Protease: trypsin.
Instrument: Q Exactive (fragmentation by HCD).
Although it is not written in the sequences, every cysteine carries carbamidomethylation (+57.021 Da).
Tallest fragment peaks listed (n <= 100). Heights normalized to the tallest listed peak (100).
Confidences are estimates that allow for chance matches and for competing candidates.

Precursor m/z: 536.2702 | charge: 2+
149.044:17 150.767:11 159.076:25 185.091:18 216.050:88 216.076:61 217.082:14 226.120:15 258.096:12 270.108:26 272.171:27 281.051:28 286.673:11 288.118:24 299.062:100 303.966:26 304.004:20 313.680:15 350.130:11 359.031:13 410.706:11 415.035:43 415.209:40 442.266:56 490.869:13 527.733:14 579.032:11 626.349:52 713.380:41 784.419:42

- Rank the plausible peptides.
  1. ASEASPSPPTK: 0.99

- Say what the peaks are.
  b2	159.076
b3-18	270.108
b3	288.118
y6^2+	313.680
y4	442.266
y6	626.349
y7	713.380
y8	784.419

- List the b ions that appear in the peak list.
  b2 and b3.

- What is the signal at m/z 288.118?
  For m/z 288.118, the assignment is b3: the first 3 residues (ASE), charge 1+.

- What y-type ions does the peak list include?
  y4, y6, y7 and y8.

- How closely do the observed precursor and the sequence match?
  Calc. m/z 536.2695, error +1.3 ppm.